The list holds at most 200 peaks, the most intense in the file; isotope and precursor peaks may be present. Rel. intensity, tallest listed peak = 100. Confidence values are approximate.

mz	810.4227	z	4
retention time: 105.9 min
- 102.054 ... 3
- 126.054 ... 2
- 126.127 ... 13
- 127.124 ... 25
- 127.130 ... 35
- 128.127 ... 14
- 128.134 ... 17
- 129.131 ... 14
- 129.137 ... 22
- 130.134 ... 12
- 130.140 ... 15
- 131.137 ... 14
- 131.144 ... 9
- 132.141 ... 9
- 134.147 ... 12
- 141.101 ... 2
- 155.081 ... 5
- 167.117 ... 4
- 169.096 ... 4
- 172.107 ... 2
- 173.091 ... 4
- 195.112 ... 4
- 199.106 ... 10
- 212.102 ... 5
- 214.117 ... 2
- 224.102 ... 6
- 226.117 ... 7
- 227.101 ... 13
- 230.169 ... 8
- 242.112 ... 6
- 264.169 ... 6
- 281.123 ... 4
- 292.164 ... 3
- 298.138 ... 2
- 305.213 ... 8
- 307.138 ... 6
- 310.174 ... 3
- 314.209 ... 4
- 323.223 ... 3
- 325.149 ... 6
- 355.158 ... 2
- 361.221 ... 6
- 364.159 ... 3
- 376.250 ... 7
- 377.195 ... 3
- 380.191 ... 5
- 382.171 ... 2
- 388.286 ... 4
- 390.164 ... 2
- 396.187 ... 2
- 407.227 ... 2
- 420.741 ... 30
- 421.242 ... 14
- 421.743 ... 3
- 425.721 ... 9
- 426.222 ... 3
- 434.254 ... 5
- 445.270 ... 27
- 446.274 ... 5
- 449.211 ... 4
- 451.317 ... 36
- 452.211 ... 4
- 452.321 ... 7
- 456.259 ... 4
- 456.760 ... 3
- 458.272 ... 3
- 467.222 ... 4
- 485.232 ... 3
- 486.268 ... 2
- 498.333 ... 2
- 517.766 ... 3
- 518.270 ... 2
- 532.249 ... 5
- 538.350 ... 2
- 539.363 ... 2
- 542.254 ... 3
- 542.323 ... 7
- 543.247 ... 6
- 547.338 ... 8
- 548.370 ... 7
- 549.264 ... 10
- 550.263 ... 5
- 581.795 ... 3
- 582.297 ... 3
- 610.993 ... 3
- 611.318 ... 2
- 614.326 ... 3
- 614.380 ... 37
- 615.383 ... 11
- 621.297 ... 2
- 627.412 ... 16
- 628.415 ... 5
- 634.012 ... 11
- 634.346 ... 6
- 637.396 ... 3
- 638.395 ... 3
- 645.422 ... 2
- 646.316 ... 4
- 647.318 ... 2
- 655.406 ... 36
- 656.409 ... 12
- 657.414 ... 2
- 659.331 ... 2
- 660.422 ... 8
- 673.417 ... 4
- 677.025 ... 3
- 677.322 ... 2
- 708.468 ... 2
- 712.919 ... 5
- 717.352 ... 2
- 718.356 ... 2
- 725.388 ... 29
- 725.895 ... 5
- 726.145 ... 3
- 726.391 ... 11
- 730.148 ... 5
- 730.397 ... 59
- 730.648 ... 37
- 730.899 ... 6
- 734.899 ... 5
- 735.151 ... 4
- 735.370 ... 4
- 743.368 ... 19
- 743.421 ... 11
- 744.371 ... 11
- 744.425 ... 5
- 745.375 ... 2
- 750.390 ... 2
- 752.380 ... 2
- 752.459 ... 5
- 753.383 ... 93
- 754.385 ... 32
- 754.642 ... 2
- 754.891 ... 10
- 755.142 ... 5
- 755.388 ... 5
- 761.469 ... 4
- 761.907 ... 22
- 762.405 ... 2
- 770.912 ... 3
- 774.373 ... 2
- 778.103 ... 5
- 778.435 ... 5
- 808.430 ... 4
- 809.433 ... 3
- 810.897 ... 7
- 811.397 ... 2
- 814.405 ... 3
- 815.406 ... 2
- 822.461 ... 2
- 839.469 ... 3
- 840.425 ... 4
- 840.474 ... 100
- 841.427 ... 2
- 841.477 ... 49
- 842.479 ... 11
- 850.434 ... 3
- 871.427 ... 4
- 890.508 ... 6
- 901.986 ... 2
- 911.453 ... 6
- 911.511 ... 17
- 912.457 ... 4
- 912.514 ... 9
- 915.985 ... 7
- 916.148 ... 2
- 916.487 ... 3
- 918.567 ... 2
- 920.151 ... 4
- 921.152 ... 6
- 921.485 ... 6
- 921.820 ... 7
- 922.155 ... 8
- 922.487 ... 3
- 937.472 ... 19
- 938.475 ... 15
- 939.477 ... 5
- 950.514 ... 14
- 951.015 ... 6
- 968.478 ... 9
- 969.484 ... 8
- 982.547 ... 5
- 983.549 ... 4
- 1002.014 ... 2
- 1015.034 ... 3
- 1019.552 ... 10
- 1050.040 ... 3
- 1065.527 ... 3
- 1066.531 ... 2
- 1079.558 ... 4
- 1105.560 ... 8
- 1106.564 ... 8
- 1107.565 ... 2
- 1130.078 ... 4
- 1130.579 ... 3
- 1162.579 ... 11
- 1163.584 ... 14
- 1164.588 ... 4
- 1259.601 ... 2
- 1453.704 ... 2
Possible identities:
1. [TMTpro]-AS[Phospho]PLPPPPPPPGAEPAGPGSTAAPEYK[TMTpro] [90%]
Mods: a TMTpro tag on the N-terminus, phosphorylation on S2 and a TMTpro tag on K27
Formula: C133[13C]14H227N30[15N]4O45P
Calculated mass: 3237.6608 Da
Mass error: +0.3 ppm
Matched intensity: 58%
Bond coverage: 11 of 26
Neutral mass: 3237.662 Da
Order not fixed by the main ion series: P3-L4, P6-P18, G19-T21
Identified fragments: [(451.317, "y1 +K[TMTpro]"), (614.380, "y2 +Y"), (743.421, "y3 +E"), (840.474, "y4 +P"), (420.741, "y4(2+)"), (911.511, "y5 +A"), (456.259, "y5(2+)"), (982.547, "y6 +A"), (614.326, "y9(2+) +GST"), (376.250, "b1 +[TMTpro]-A"), (543.247, "b2 +S[Phospho]"), (753.383, "b4 +PL"), (850.434, "b5 +P"), (822.461, "y4-H2O"), (445.270, "b2-H3PO4"), (542.323, "b3-H3PO4"), (655.406, "b4-H3PO4"), (735.370, "b4-H2O"), (752.459, "b5-H3PO4"), (725.388, "a4"), (141.101, "internal PA-CO"), (155.081, "internal PG"), (167.117, "internal PP-CO"), (169.096, "internal PA"), (173.091, "internal TA"), (195.112, "internal PP"), (199.106, "internal EP-CO"), (212.102, "internal GPG"), (224.102, "internal PGS-H2O"), (226.117, "internal PGA"), (227.101, "internal EP"), (242.112, "internal PGS"), (292.164, "internal PPP"), (298.138, "internal AEP"), (355.158, "internal PGAE"), (380.191, "internal PAGPG"), (390.164, "internal PEY"), (452.211, "internal PPGAE"), (467.222, "internal PAGPGS"), (485.232, "internal PGSTAA"), (486.268, "internal PPPPP"), (549.264, "internal PPPGAE"), (102.054, "imm(E)"), (305.213, "intact tag"), (126.127, "reporter"), (127.124, "reporter"), (127.130, "reporter"), (128.127, "reporter"), (128.134, "reporter"), (129.131, "reporter"), (129.137, "reporter"), (130.134, "reporter"), (130.140, "reporter"), (131.137, "reporter"), (131.144, "reporter"), (132.141, "reporter"), (134.147, "reporter"), (421.242, "y4(2+) iso1"), (421.743, "y4(2+) iso2"), (446.274, "b2-H3PO4 iso1"), (452.321, "y1 iso1"), (456.760, "y5(2+) iso1"), (550.263, "internal PPPGAE iso1"), (615.383, "y2 iso1"), (656.409, "b4-H3PO4 iso1"), (657.414, "b4-H3PO4 iso2"), (726.391, "a4 iso1"), (744.425, "y3 iso1"), (754.385, "b4 iso1"), (841.477, "y4 iso1"), (842.479, "y4 iso2"), (912.514, "y5 iso1"), (983.549, "y6 iso1")]

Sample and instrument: Experimental condition: fraction: 6. The proteins had been digested by trypsin. Fragmentation technique: HCD.